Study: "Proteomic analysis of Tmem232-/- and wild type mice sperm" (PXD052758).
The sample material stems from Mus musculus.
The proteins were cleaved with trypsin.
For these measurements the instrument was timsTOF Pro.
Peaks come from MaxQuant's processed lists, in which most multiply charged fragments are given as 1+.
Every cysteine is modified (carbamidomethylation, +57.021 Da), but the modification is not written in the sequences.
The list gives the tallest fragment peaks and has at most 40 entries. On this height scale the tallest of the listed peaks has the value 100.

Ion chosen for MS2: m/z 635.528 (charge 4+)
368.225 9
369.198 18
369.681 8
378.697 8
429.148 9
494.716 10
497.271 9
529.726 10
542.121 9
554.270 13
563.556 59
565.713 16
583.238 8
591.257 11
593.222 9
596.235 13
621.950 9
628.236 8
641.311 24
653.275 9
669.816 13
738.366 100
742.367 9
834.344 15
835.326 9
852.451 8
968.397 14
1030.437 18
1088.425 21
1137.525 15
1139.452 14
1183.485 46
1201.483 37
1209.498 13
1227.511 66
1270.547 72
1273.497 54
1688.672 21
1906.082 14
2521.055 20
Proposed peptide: DDRDANFHCAAHYDLPSGQHGR
Reliability: 90%
Modified residues: only the fixed ones | Matched intensity: 38% | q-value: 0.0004 | Protein match: Basal cell adhesion molecule (Bcam, Q9R069) | Location: 222-243 | Taxon: Mus musculus
Peaks accounted for: y7 (738.366), b14 3+ (563.556), b11 (1273.497), y6 (641.311), b14 (1688.672), y3 (369.198), b7 (834.344), y5 (554.270), b10-NH3 2+ (593.222), y7 2+ (369.681)